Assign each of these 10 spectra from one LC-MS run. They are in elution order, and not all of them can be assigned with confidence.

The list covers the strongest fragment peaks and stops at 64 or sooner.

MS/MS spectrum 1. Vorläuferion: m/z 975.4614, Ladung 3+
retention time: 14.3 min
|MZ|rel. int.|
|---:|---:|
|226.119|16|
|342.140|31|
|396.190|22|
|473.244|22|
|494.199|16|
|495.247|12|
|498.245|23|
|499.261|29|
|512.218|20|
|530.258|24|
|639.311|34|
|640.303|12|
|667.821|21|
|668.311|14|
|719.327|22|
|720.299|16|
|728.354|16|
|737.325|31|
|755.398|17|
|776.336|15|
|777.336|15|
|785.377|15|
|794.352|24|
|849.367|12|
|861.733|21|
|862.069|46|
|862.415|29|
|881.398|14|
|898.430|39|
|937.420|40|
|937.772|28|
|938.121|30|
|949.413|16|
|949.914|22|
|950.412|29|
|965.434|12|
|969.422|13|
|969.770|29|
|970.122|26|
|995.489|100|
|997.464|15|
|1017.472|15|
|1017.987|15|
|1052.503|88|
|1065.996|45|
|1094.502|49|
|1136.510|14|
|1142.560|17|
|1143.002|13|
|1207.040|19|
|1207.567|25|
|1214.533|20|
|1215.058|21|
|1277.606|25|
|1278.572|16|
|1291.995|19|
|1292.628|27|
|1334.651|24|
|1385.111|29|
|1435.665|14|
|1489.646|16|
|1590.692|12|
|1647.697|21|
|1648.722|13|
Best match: GGP(+15.99)GGP(+15.99)GPQGPP(+15.99)GKNGETGPQGPP(+15.99)GPTGPGGDK
Chance of being right: 0.35
Precursor neutral mass: 2923.362 Da
Peak annotations: 473.24 (y5), 530.26 (y6), 728.35 (y8), 785.38 (y9), 898.43 (y10), 995.49 (y11), 498.25 (y11++), 1052.50 (y12), 1277.61 (y14), 639.31 (y14++), 1334.65 (y15), 667.82 (y15++), 1435.67 (y16), 1017.47 (y22++), 1066.00 (y23++), 1094.50 (y24++), 342.14 (b5), 512.22 (b7), 737.33 (b9), 794.35 (b10), 1489.65 (b17), 1590.69 (b18), 965.43 (b22++), 881.40 (y10-NH3), 494.20 (b7-H2O), 720.30 (b9-NH3), 776.34 (b10-H2O), 969.77 (parent-NH3+++), 226.12 (int. PQ), 396.19 (int. P(+15.99)GPQ), 777.34 (b10-H2O iso1)

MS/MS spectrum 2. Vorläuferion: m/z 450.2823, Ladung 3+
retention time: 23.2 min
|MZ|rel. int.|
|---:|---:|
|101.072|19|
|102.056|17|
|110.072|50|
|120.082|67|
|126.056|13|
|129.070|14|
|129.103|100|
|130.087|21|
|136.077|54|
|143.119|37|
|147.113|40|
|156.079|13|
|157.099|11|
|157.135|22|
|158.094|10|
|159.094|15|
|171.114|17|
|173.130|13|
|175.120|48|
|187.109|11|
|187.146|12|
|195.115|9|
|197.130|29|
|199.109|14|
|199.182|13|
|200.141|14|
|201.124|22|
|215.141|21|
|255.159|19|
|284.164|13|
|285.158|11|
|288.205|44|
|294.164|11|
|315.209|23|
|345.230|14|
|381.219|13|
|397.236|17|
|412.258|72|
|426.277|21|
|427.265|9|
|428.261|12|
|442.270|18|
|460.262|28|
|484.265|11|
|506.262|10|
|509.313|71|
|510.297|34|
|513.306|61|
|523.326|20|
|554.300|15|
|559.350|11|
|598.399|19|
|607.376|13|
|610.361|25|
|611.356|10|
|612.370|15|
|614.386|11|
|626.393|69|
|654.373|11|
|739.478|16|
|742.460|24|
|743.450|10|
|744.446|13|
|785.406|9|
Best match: GK(+14.02)LEAIITPPPAK
Chance of being right: 0.85
Elemental formula: C63H109N15O17
Share of listed intensity explained: 42%
Precursor neutral mass: 1347.825 Da
Peak annotations: 147.11 (y1), 315.21 (y3), 412.26 (y4), 509.31 (y5), 255.16 (y5++), 610.36 (y6), 200.14 (b2), 442.27 (b4), 513.31 (b5), 626.39 (b6), 739.48 (b7), 129.10 (y1-H2O), 130.09 (y1-NH3), 201.12 (y2-NH3), 510.30 (y10-NH3++), 598.40 (a6), 102.06 (immonium E)

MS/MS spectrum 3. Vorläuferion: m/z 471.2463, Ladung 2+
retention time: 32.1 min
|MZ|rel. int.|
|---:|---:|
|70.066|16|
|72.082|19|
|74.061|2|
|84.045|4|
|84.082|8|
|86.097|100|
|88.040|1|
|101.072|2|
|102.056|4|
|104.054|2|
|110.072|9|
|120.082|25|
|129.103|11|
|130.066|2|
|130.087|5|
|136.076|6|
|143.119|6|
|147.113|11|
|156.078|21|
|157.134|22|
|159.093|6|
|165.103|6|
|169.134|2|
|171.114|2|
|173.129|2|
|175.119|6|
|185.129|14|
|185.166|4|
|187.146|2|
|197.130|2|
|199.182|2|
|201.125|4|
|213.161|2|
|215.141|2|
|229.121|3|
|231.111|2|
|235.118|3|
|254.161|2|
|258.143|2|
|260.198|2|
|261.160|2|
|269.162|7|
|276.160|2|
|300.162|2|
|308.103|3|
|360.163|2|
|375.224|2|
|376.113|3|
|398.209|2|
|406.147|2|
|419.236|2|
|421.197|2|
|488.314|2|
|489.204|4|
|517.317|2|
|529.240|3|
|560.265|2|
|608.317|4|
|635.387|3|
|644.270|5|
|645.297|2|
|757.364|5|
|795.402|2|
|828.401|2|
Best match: LALDMEIH
Chance of being right: 0.99
Elemental formula: C41H68N10O13S
Share of listed intensity explained: 52%
Precursor neutral mass: 940.478 Da
Peak annotations: 156.08 (y1), 269.16 (y2), 398.21 (y3), 529.24 (y4), 644.27 (y5), 757.36 (y6), 828.40 (y7), 185.13 (b2), 157.13 (a2), 201.13 (int. LD-CO), 229.12 (int. LD), 360.16 (int. LDM), 489.20 (int. LDME), 84.05 (immonium E-H2O), 86.10 (immonium L/I), 88.04 (immonium D), 102.06 (immonium E), 104.05 (immonium M), 110.07 (immonium H)

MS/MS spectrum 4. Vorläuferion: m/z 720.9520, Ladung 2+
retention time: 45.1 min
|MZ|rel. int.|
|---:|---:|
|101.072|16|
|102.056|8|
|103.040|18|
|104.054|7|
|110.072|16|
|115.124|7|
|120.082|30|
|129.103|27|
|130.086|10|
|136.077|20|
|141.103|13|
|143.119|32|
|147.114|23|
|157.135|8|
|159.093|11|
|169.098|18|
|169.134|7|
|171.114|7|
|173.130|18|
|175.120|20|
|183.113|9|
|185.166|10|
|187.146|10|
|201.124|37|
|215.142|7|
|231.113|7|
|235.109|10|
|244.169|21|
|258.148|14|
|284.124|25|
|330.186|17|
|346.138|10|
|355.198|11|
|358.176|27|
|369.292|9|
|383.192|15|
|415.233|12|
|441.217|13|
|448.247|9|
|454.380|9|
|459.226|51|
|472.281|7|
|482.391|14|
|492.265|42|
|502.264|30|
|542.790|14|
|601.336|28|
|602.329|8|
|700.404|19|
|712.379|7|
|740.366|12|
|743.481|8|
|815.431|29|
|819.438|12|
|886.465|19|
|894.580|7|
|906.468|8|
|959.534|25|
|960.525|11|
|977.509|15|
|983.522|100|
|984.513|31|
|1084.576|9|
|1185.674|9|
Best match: K(+14.02)ILIPALMVTAEK
Chance of being right: 0.40
Precursor neutral mass: 1439.889 Da
Peak annotations: 147.11 (y1), 448.25 (y4), 959.53 (y9), 1185.67 (y11), 369.29 (b3), 894.58 (b8), 129.10 (y1-H2O), 130.09 (y1-NH3), 258.15 (y2-H2O), 115.12 (a1), 102.06 (immonium E), 104.05 (immonium M)

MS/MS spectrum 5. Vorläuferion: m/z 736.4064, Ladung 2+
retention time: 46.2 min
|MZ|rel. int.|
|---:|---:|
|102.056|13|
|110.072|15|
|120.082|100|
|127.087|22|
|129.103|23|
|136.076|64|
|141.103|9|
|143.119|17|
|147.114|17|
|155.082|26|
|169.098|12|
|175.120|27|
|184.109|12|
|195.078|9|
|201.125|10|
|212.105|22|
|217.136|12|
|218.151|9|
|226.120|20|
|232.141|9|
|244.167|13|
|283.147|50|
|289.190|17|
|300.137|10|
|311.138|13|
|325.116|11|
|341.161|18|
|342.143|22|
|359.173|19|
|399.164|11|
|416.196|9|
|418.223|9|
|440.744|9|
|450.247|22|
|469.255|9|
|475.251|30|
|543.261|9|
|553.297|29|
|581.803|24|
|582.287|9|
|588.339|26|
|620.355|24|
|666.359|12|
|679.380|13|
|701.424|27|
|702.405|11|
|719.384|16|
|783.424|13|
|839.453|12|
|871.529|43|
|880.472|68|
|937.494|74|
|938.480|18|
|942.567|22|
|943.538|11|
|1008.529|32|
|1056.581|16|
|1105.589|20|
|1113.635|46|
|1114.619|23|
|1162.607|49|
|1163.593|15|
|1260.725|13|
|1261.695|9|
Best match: none found
Precursor neutral mass: 1470.798 Da

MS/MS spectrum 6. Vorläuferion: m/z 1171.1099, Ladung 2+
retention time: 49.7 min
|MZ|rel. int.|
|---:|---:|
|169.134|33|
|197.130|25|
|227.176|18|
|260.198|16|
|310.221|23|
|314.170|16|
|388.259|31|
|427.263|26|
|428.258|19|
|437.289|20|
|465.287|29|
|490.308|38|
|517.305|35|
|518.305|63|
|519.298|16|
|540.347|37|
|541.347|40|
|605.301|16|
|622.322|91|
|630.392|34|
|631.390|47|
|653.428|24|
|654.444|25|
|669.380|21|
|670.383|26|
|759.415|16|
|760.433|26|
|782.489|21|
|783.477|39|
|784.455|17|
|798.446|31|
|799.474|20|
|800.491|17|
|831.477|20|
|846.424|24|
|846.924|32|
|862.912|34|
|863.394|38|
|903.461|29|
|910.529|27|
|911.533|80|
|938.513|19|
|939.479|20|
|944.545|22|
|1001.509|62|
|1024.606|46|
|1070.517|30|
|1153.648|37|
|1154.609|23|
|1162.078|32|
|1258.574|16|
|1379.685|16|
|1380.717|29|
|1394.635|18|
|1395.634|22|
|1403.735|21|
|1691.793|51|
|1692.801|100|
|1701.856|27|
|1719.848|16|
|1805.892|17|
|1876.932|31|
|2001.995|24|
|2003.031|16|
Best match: EPIPVLPTVHYN(+0.98)MGGIPTNYK
Chance of being right: 0.65
Precursor neutral mass: 2340.205 Da
Peak annotations: 622.32 (y5), 1258.57 (y11), 1395.63 (y12), 1692.80 (y15), 1805.89 (y16), 903.46 (y16++), 2002.00 (y18), 1001.51 (y18++), 1719.85 (b16), 605.30 (y5-NH3), 518.31 (b5-H2O), 631.39 (b6-H2O), 1701.86 (b16-H2O), 1162.08 (parent-H2O++)

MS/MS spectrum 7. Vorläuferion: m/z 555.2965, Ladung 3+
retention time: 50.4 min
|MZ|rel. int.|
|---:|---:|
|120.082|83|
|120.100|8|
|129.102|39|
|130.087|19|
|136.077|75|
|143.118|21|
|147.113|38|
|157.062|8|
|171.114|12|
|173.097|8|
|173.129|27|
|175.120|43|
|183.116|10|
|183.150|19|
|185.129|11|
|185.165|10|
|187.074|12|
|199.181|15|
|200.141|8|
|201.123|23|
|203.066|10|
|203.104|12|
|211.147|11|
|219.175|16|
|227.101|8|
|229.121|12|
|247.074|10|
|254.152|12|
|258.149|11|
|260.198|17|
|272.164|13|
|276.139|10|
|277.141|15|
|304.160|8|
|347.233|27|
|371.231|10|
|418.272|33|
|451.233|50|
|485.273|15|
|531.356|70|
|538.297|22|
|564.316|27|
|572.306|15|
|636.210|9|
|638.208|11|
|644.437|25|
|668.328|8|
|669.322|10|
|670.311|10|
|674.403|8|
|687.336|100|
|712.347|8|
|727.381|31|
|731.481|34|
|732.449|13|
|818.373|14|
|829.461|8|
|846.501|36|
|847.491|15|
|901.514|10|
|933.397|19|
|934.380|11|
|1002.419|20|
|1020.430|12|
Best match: unassigned
Precursor neutral mass: 1662.868 Da

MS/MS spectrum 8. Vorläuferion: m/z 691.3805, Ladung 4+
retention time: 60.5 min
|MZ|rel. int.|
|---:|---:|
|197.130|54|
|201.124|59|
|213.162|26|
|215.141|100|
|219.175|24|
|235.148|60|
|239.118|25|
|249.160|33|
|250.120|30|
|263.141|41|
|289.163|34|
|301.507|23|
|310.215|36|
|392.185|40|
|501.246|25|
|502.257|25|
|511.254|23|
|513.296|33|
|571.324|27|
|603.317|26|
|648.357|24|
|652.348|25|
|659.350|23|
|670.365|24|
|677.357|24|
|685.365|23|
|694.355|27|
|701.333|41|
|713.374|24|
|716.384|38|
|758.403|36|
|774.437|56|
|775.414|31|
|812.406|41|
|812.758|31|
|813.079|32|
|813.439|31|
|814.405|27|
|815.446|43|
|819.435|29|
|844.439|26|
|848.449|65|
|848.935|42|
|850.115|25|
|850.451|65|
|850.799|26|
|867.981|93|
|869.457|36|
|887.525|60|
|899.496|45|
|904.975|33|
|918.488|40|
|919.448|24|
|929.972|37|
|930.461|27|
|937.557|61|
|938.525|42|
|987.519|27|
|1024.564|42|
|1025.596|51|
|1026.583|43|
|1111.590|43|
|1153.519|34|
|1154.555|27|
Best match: LTLYDIAHTPGVAADLSHIETK(+27.99)AAVK
Chance of being right: 0.35
Precursor neutral mass: 2761.493 Da
Peak annotations: 774.44 (y7), 887.53 (y8), 1024.56 (y9), 1111.59 (y10), 670.37 (y12++), 819.44 (y16++), 867.98 (y17++), 918.49 (y18++), 850.12 (y24+++), 215.14 (b2), 197.13 (b2-H2O), 310.22 (b3-H2O), 511.25 (int. PGVAAD), 850.45 (y24+++ iso1)

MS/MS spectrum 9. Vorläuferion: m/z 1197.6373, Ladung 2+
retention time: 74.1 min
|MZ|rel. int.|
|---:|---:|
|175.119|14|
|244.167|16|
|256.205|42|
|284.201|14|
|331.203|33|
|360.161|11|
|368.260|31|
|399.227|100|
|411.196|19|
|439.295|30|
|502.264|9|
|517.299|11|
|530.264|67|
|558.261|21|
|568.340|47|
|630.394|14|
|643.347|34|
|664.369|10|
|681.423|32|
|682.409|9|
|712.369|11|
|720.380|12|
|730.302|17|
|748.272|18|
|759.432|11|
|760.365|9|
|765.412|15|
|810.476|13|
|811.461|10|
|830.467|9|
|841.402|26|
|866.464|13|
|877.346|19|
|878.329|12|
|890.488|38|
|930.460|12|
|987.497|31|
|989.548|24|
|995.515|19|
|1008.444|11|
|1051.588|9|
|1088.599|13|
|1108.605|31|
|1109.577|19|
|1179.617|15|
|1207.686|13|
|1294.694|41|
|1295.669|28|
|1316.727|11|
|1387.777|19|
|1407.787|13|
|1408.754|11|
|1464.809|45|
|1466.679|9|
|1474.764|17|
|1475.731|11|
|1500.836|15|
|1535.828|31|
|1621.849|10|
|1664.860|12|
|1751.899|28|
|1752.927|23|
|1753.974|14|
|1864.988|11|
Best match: (+57.02)-LIDMLSEAGLSVIETTSFVSPK
Chance of being right: 0.75
Precursor neutral mass: 2393.260 Da
Peak annotations: 244.17 (y2), 331.20 (y3), 664.37 (y6), 765.41 (y7), 866.46 (y8), 995.52 (y9), 1108.61 (y10), 1294.69 (y12), 1407.79 (y13), 1464.81 (y14), 1535.83 (y15), 1664.86 (y16), 1751.90 (y17), 1864.99 (y18), 284.20 (b2), 399.23 (b3), 530.26 (b4), 643.35 (b5), 930.46 (b8), 987.50 (b9), 712.37 (b6-H2O), 841.40 (b7-H2O), 256.21 (a2), 360.16 (int. IDM)

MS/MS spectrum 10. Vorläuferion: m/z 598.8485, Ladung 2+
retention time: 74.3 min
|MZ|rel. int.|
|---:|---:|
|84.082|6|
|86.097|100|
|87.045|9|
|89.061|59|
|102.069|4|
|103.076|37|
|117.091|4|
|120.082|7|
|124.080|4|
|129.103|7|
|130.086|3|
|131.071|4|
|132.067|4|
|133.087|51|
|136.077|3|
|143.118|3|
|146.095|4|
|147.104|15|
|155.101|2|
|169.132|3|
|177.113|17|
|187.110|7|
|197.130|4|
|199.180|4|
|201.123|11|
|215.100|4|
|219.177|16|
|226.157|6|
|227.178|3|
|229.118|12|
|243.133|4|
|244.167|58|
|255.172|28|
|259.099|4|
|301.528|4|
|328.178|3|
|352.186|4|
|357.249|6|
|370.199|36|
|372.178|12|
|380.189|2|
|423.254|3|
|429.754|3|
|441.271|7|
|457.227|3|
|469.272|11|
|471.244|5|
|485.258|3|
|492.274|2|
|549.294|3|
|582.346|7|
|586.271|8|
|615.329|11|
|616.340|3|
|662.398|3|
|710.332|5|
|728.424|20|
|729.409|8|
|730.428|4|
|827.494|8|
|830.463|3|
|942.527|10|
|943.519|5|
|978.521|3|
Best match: (+27.99)-ILDVLEEIPK
Chance of being right: 0.90
Elemental formula: C55H93N11O18
Share of listed intensity explained: 52%
Precursor neutral mass: 1195.682 Da
Peak annotations: 244.17 (y2), 357.25 (y3), 615.33 (y5), 728.42 (y6), 827.49 (y7), 942.53 (y8), 255.17 (b2), 370.20 (b3), 469.27 (b4), 582.35 (b5), 129.10 (y1-H2O), 130.09 (y1-NH3), 226.16 (y2-H2O), 352.19 (b3-H2O), 227.18 (a2), 441.27 (a4), 201.12 (int. LD-CO), 229.12 (int. LD), 372.18 (int. LEE), 84.08 (immonium K-NH3), 86.10 (immonium L/I)

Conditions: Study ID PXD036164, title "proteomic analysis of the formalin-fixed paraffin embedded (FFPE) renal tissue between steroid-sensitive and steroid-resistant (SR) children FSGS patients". Species sampled: Homo sapiens. Peptides were produced with trypsin as the protease. Acquired on Q Exactive HF with HCD.